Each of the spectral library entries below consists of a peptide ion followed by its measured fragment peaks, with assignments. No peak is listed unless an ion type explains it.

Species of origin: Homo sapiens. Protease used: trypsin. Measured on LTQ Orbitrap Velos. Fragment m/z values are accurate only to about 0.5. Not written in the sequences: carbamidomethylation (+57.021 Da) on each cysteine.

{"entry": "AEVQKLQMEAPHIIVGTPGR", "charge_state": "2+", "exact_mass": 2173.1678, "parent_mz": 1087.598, "peaks": [[487.26, 314, "y5"], [586.28, 302, "y6"], [651.22, 112, "b6-H2O"], [669.29, 164, "b6"], [699.34, 509, "y7"], [812.43, 132, "y8"], [873.96, 152, "y16++"], [928.43, 242, "b8"], [929.46, 131, "b8 iso1"], [987.73, 269, "y18++"], [1028.52, 129, "y10-H2O"], [1046.55, 999, "y10"], [1047.54, 362, "y10 iso1"], [1057.61, 156, "b9"], [1078.77, 117, "precursor-H2O++"], [1117.54, 520, "y11"], [1118.57, 271, "y11 iso1"], [1128.44, 285, "b10"], [1246.56, 330, "y12"], [1247.56, 184, "y12 iso1"], [1377.66, 338, "y13"], [1378.51, 263, "y13 iso1"], [1475.61, 321, "b13"], [1476.56, 189, "b13 iso1"], [1505.63, 284, "y14"], [1506.55, 200, "y14 iso1"], [1618.77, 258, "y15"], [1619.72, 172, "y15 iso1"], [1687.68, 453, "b15"], [1688.80, 290, "b15 iso1"], [1744.84, 105, "b16"], [1845.74, 253, "b17"]]}
Probability: 99%

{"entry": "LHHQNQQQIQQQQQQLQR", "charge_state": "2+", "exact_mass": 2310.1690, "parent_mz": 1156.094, "peaks": [[672.36, 106, "y5"], [800.48, 84, "y6"], [1031.02, 999, "y16++"], [1039.42, 82, "y8-NH3"], [1099.65, 449, "y17++"], [1127.53, 142, "b9"], [1167.52, 152, "y9-NH3"], [1184.44, 148, "y9"], [1255.61, 219, "b10"], [1297.60, 406, "y10"], [1383.66, 94, "b11"], [1511.68, 111, "b12"], [1553.60, 107, "y12"]]}
Probability: 99%

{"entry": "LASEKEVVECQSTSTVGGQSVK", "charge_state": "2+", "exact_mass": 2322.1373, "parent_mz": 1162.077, "peaks": [[575.26, 616, "y6"], [673.98, 193, "y7"], [757.27, 631, "b7"], [775.45, 177, "y8"], [856.09, 369, "b8"], [862.27, 407, "y9"], [985.61, 350, "b9"], [1050.32, 530, "y11"], [1273.63, 443, "b11"], [1338.47, 509, "y13"], [1339.50, 200, "y13 iso1"], [1343.31, 157, "b12-NH3"], [1360.47, 151, "b12"], [1449.52, 211, "y14-H2O"], [1450.69, 170, "y14-H2O iso1"], [1461.53, 151, "b13"], [1467.50, 999, "y14"], [1468.43, 564, "y14 iso1"], [1566.36, 703, "y15"], [1649.51, 204, "b15"], [1665.54, 344, "y16"], [1730.62, 241, "b16-H2O"], [1731.58, 242, "b16-H2O iso1"], [1794.74, 222, "y17"]]}
Probability: 99%